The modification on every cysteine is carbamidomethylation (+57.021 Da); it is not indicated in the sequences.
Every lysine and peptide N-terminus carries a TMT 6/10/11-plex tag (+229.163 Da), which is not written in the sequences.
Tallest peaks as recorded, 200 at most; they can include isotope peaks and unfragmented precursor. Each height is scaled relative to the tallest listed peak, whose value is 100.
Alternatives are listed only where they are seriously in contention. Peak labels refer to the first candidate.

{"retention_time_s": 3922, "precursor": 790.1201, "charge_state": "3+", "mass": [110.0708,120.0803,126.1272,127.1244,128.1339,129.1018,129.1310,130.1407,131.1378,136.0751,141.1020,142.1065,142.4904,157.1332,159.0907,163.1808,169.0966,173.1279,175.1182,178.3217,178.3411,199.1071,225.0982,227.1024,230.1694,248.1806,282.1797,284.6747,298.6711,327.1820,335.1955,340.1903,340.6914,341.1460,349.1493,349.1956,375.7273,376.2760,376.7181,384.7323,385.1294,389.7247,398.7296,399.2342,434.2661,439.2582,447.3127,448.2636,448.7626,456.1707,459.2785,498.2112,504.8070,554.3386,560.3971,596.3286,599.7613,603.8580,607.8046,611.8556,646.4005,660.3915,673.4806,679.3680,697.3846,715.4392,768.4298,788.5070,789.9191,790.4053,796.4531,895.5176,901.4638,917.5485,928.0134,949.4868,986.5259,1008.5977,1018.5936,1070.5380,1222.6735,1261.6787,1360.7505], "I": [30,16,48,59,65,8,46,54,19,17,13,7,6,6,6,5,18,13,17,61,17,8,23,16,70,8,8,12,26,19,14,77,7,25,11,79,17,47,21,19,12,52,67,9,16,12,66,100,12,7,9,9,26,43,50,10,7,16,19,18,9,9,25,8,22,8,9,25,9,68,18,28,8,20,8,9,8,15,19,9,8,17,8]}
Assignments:
y1 376.2760
y2 447.3127
y3 560.3971
y4 673.4806
y5 788.5070
y6 917.5485
y7 1018.5936
y9 1261.6787
y10 1360.7505
b3 459.2785
b4 596.3286
b4++ 298.6711
b5 697.3846
b5++ 349.1956
b6 796.4531
b6++ 398.7296
b7 895.5176
b7++ 448.2636
b8 1008.5977
b8++ 504.8070
b9++ 554.3386
b10++ 611.8556
b5-H2O 679.3680
b5-H2O++ 340.1903
b6-H2O++ 389.7247
b7-H2O++ 439.2582
immonium H 110.0708
intact tag 230.1694
reporter ion 126.1272
reporter ion 127.1244
reporter ion 128.1339
reporter ion 129.1310
reporter ion 130.1407
reporter ion 131.1378
b5-H2O++ isotope 340.6914
b6++ isotope 399.2342
b7++ isotope 448.7626
First choice: ATGHTVVLVDQTEDILAK
Probability: 0.99
Chemical formula: C99[13C]8H180N24[15N]2O33; Theoretical neutral mass: 2367.3415 Da; Share of listed intensity explained: 67%; Bonds covered: 15 of 17; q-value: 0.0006; Precursor neutral mass: 2367.338 Da; Specificity: one end was not made by the enzyme

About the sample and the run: The origin of the sample is Homo sapiens. Experimental condition: material: cultured cells. The proteins were cleaved with trypsin. Instrument: Orbitrap Fusion Lumos, HCD.